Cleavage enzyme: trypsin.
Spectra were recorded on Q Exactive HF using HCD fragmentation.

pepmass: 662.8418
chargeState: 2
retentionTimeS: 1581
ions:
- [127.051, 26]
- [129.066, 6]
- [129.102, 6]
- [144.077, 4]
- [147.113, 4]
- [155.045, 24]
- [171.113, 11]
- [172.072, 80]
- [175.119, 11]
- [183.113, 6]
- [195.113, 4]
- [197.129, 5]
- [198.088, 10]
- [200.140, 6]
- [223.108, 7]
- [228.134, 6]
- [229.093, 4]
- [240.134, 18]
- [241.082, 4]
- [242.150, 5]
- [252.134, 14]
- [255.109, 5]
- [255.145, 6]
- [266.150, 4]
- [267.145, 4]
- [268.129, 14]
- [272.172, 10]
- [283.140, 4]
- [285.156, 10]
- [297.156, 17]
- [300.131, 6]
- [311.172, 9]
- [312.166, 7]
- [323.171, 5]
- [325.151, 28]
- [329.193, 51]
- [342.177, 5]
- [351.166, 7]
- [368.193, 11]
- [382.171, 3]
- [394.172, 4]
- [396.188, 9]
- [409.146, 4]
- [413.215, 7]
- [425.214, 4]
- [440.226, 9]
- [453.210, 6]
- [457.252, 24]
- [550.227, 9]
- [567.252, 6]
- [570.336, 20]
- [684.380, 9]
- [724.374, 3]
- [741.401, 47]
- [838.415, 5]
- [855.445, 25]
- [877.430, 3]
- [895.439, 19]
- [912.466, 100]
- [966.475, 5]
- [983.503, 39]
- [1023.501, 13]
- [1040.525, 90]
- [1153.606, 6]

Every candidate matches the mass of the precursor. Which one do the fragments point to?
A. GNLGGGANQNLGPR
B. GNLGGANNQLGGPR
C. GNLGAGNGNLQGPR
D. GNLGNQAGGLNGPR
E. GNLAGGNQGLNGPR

C: GNLGAGNGNLQGPR.

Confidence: 99%
Explained peaks:
internal-GA: 129.066
a2: 144.077
b2-17: 155.045
internal-LG: 171.113
b2: 172.072
y1: 175.119
internal-NL-28: 200.140
internal-NL: 228.134
internal-GNG: 229.093
internal-LQ: 242.150
y2-17: 255.145
b3-18: 267.145
b3-17: 268.129
y2: 272.172
internal-QGP: 283.140
b3: 285.156
internal-GAGN: 300.131
y3-17: 312.166
b4-17: 325.151
y3: 329.193
b4: 342.177
b5-17: 396.188
b5: 413.215
y4-17: 440.226
b6-17: 453.210
y4: 457.252
b7-17: 567.252
y5: 570.336
y6: 684.380
y7-17: 724.374
y7: 741.401
y8-17: 838.415
y8: 855.445
y9-17: 895.439
y9: 912.466
y10-17: 966.475
y10: 983.503
y11-17: 1023.501
y11: 1040.525
y12: 1153.606